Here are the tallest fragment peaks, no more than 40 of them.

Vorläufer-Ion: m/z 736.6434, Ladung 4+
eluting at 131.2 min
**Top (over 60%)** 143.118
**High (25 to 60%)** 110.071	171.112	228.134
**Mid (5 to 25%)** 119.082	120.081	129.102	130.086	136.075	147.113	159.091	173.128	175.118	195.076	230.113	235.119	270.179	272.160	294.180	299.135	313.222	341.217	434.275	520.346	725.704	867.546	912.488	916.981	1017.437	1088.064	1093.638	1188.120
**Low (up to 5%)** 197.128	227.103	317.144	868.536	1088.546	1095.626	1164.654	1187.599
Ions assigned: y1+ +K = 147.113 | y2+ +F = 294.180 | y4+ +LL = 520.346 | y7+ +PHI = 867.546 | y7++ = 434.275 | y9+ +PE = 1093.638 | b2+ +GL = 171.112 | b3+ +G = 228.134 | b4+ +I = 341.217 | y1-H2O+ = 129.102 | y1-NH3+ = 130.086 | a2+ = 143.118 | a4+ = 313.222 | PE internal = 227.103 | TQ internal = 230.113 | PH internal = 235.119 | GIT internal = 272.160 | TQS-H2O internal = 299.135 | TQS internal = 317.144 | imm H = 110.071 | imm F = 120.081 | imm Y = 136.075 | imm W = 159.091
Leading candidate: GLGITQSLGWVHYETHAPEPHILLFK [90%]
Formula: C139H207N35O36
Monoisotopic mass: 2942.5443 Da
Precursor mass error: +0.1 ppm
Cleavages seen: 8 of 25
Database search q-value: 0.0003
Order not fixed by the main ion series: G1-L2, T5-A17, P18-E19, P20-I22

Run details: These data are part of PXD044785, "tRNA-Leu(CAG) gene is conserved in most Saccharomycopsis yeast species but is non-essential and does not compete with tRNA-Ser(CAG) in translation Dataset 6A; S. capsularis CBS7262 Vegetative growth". Taxonomy: Saccharomycopsis capsularis. The study asks whether the conserved tRNA-Leu(CAG) gene in Saccharomycopsis yeasts causes CUG codons to be translated as leucine, particularly during sporulation. This dataset profiles the proteome of vegetatively grown S. capsularis CBS7262. One sample was analysed as a fractionated digest and as a whole cell lysate, to check CUG codon translation by mass spectrometry. Experimental condition: strain: CBS7262; material: cells; time: vegetative growth, 3 days; medium: YPD agar. Protease: trypsin. Instrument used: Q Exactive. Fragmentation used: HCD.